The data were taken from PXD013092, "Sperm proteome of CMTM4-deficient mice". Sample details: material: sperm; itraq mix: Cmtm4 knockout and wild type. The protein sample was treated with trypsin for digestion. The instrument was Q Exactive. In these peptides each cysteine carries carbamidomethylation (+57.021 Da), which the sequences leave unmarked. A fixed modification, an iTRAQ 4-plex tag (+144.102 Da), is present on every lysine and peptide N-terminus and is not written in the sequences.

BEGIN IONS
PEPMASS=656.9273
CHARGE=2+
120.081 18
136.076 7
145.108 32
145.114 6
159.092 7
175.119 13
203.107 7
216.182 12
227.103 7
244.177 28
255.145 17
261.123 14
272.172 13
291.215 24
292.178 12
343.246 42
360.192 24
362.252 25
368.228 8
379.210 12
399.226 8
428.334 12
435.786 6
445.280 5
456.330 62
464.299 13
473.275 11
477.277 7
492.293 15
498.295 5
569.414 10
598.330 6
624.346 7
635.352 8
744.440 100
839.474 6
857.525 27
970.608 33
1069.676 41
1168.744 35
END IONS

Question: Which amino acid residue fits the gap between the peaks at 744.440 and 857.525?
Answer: The residue matching the gap of 113.085 is leucine or isoleucine (L/I), residue mass 113.084.

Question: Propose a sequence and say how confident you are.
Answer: VVLIPYVLPR
Confidence: 99%

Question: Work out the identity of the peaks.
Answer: 175.119 y1, 272.172 y2, 744.440 y6, 857.525 y7, 970.608 y8, 1069.676 y9, 244.177 b1, 343.246 b2, 456.330 b3, 569.414 b4, 255.145 y2-NH3, 368.228 y3-NH3, 216.182 a1, 428.334 a3, 261.123 int PY, 360.192 int PYV, 473.275 int IPYV, 136.076 immonium Y, 145.108 intact tag

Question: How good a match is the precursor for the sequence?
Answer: The calculated m/z equals 656.9273; accordingly, the error equals 0.0 ppm.

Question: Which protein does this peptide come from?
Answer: Acetoacetyl-CoA synthetase (Aacs, Q9D2R0), residues 236 to 245.

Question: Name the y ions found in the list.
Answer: y1, y2, y6, y7, y8 and y9.

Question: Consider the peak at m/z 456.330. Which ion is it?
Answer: At m/z 456.330 the ion is b3, which denotes the first 3 residues (VVL), charge 1+.